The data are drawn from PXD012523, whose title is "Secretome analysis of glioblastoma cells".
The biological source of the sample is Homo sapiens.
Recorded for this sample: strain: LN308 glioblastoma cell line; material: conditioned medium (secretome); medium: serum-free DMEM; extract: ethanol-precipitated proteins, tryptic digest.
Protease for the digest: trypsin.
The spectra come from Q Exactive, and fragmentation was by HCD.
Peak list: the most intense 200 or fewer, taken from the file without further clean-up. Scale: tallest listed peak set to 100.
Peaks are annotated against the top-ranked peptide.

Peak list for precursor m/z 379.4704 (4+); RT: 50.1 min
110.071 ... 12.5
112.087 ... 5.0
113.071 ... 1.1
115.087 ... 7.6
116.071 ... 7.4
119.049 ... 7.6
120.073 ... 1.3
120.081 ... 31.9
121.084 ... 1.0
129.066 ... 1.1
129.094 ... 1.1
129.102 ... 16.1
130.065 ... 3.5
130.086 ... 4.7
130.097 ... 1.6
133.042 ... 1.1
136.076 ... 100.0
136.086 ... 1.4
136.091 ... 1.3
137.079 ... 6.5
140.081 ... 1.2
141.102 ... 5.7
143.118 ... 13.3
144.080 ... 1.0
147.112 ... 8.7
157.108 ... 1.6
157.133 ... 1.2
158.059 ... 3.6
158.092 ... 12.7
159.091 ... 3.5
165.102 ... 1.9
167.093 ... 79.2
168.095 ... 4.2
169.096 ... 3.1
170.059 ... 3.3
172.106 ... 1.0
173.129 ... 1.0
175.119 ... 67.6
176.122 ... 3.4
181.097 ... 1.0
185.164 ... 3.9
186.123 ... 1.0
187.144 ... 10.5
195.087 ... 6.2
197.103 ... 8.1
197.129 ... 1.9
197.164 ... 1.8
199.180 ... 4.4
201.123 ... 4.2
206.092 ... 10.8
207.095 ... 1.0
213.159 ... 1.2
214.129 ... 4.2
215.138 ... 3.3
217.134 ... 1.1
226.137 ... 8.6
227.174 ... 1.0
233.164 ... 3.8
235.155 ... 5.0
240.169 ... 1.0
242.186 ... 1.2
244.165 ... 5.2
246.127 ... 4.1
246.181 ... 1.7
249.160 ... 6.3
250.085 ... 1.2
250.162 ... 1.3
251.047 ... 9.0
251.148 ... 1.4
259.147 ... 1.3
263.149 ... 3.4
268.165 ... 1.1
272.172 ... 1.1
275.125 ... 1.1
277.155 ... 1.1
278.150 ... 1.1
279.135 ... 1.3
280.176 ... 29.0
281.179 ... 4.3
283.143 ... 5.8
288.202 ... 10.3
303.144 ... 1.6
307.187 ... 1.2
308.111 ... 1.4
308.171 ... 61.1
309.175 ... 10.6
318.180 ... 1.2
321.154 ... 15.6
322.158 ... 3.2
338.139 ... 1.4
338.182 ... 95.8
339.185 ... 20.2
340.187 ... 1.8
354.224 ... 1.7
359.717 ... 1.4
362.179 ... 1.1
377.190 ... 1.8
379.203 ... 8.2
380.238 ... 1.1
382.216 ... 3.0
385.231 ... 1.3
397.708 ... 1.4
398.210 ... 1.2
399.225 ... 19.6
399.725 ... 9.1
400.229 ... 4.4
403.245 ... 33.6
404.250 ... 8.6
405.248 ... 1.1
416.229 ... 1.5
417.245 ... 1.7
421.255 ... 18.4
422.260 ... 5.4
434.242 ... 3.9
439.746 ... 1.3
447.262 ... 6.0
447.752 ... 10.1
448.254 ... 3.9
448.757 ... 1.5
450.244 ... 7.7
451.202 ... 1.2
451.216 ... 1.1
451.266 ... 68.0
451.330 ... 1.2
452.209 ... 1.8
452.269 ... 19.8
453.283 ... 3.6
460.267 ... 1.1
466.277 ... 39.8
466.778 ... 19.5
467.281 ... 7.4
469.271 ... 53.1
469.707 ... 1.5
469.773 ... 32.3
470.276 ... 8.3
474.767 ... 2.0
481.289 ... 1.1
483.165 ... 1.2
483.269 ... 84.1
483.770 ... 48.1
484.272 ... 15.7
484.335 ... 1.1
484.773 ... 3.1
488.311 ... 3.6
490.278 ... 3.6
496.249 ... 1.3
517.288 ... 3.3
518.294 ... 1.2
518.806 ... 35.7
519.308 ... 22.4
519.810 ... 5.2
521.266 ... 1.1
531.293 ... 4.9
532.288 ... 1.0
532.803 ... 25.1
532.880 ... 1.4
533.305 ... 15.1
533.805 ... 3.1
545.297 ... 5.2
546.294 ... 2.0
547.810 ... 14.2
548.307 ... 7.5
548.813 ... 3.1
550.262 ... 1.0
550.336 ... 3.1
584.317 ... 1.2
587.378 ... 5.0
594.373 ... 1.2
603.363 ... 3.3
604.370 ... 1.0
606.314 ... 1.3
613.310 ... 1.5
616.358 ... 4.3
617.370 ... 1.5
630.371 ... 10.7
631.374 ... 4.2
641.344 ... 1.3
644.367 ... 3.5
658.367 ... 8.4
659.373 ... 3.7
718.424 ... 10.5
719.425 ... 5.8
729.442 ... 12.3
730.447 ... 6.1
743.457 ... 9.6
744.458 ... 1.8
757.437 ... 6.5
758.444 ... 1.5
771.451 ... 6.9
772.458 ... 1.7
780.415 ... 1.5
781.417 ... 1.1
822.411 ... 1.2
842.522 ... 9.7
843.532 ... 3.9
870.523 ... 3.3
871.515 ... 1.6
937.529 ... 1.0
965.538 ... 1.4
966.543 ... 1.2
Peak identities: y1 +R = 175.119; y2 +Y = 338.182; y3 +L = 451.266; y3 2+ = 226.137; y4 +V = 550.336; y6 +PA = 718.424; y6 2+ = 359.717; y8 2+ +GR = 466.277; y9 2+ +Y = 547.810; b1 +[Carbamidomethyl]-H = 195.087; b2 +L = 308.171; b3 +L = 421.255; b4 +Y = 584.317; b5 +G = 641.344; b6 2+ +R = 399.225; b7 2+ +P = 447.752; b8 +A = 965.538; b8 2+ = 483.269; b9 2+ +V = 532.803; y1-H2O = 157.108; y1-NH3 = 158.092; y2-NH3 = 321.154; y3-NH3 = 434.242; b3-H2O = 403.245; b6-NH3 = 780.415; a1 = 167.093; a2 = 280.176; internal PA-CO = 141.102; internal PA = 169.096; internal VL-CO = 185.164; internal LL-CO = 199.180; internal VL = 213.159; internal GR = 214.129; internal LL = 227.174; internal LY-CO = 249.160; internal PAV = 268.165; internal LY = 277.155; internal YGR = 377.190; internal GRPA = 382.216; internal LLYG = 447.262; internal LYGR = 490.278; H immonium = 110.071; R-NH3 immonium = 112.087; Y immonium = 136.076; Y immonium iso1 = 137.079; a1 iso1 = 168.095; y1 iso1 = 176.122; internal LY-CO iso1 = 250.162; a2 iso1 = 281.179; b2 iso1 = 309.175; y2-NH3 iso1 = 322.158; y2 iso1 = 339.185; y2 iso2 = 340.187; b6 2+ iso1 = 399.725; b6 2+ iso2 = 400.229; b3-H2O iso1 = 404.250; b3 iso1 = 422.260; b7 2+ iso1 = 448.254; b7 2+ iso2 = 448.757; y3 iso1 = 452.269; y8 2+ iso1 = 466.778; y8 2+ iso2 = 467.281; b8 2+ iso1 = 483.770; b8 2+ iso2 = 484.272; b8 2+ iso3 = 484.773; b9 2+ iso1 = 533.305; b9 2+ iso2 = 533.805; y9 2+ iso1 = 548.307; y9 2+ iso2 = 548.813; y6 iso1 = 719.425; b6-NH3 iso1 = 781.417; b8 iso1 = 966.543
Putative IDs:
#1 [Carbamidomethyl]-HLLYGRPAVLYR (0.55)
#2 H[Carbamidomethyl]LLYGRPAVLYR (0.35)
The peaks do not settle the modification site.
Source protein: Autotaxin (ENPP2, Q13822)
Residues: 596-607
Protein's organism: Homo sapiens
Precursor neutral mass: 1513.852 Da